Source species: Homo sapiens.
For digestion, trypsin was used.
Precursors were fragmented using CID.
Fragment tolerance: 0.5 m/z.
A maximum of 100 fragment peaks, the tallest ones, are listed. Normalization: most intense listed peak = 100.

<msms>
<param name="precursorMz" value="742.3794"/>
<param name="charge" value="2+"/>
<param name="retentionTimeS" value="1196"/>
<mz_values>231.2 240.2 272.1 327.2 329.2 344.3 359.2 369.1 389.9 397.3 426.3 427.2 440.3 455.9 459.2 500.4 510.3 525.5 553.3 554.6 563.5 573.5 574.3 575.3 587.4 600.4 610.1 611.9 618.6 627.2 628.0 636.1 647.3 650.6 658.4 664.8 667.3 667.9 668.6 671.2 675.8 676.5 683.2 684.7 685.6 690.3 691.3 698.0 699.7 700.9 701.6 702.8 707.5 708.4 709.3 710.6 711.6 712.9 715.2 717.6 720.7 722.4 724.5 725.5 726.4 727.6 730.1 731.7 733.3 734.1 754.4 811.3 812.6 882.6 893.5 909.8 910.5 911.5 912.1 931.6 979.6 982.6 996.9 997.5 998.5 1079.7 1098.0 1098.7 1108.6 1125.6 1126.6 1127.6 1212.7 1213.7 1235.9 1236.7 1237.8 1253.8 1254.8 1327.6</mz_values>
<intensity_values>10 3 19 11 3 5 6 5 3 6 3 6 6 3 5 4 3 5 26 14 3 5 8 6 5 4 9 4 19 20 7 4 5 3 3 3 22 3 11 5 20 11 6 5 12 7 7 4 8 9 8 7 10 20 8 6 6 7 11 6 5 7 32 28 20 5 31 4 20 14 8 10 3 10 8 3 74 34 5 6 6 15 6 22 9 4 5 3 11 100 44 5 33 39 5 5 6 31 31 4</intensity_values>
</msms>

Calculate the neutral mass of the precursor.
The m/z less the proton mass (1.00728), all multiplied by 2, is 1482.744 Da.

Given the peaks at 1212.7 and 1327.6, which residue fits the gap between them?
Here the gap is 114.9, a match for aspartate (D) with its residue mass of 115.0.

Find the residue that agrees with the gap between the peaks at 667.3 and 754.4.
A residue mass of 87.0, that of serine (S), matches the observed gap of 87.1.

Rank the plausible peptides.
RDPALNSGVSQKPD (99%)

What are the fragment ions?
y2 at 231.2, b2 at 272.1, y3 at 359.2, b3 at 369.1, b4 at 440.3, b5 at 553.3, y5 at 574.3, b6 at 667.3, y7 at 730.1, p-H2O++ at 733.3, b7 at 754.4, b8 at 811.3, b9-NH3 at 893.5, b9 at 910.5, b9 isotope at 911.5, y9 at 931.6, b10-H2O at 979.6, b10 at 997.5, b10 isotope at 998.5, b11-NH3 at 1108.6, b11 at 1125.6, b11 isotope at 1126.6, y12 at 1212.7, b12 at 1253.8, y13 at 1327.6

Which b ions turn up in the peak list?
b2, b3, b4, b5, b6, b7, b8, b9, b10, b11 and b12.

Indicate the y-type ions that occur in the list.
y2, y3, y5, y7, y9, y12 and y13.